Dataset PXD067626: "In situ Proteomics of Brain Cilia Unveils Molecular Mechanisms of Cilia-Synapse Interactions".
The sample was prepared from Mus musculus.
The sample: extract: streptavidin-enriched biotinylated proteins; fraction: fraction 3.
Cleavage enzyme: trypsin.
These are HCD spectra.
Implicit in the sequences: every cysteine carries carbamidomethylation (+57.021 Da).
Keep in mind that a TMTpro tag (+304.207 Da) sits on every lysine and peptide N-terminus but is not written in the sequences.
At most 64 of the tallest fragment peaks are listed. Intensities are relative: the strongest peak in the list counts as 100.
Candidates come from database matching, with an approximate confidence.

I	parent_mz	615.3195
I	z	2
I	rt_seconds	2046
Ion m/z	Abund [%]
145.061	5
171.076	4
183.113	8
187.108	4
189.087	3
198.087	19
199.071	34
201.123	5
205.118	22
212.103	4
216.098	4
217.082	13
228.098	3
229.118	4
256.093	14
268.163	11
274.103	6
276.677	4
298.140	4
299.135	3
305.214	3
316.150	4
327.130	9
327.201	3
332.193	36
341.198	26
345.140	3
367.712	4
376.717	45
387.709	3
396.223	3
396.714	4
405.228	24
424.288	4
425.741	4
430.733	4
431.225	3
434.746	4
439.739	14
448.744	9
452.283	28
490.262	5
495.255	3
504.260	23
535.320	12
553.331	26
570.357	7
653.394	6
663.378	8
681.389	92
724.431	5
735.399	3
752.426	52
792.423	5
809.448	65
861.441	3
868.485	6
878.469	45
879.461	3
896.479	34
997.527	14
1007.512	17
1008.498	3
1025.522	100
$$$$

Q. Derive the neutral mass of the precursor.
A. Using (m/z − 1.00728) × 2, the mass is 1228.624 Da.

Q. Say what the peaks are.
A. 1025.522 [b7+]; 681.389 [b3+]; 809.448 [b5+]; 752.426 [b4+]; 878.469 [b6-H2O+]; 199.071 [internal SE-H2O]; 896.479 [b6+]; 452.283 [b1+]; 553.331 [b2+]; 205.118 [y2+]; 198.087 [internal AGS-H2O]; 1007.512 [b7-H2O+]; 256.093 [internal GSE-H2O]; 997.527 [a7+]; 217.082 [internal SE]; 535.320 [b2-H2O+]; 663.378 [b3-H2O+]; 868.485 [a6+]; 274.103 [internal GSE]; 653.394 [a3+]; 201.123 [internal EV-CO]; 145.061 [internal GS]; 724.431 [a4+]; 792.423 [b5-NH3+]; 216.098 [internal AGS]; 316.150 [y3-H2O+]; 187.108 [y2-H2O+]; 424.288 [a1+]; 229.118 [internal EV]; 345.140 [internal AGSE]; 305.214 [tag ion]; 879.461 [b6-NH3+]; 1008.498 [b7-NH3+]; 735.399 [b4-NH3+]; 189.087 [internal SE-CO]

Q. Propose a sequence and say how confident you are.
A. FTQAGSEVS
Reliability: very high

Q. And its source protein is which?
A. ATP synthase F(1) complex catalytic subunit beta, mitochondrial (Atp5f1b, P56480), residues 311 to 319.

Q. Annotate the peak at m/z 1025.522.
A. The ion b7+ accounts for m/z 1025.522: the first 7 residues (FTQAGSE), charge 1+.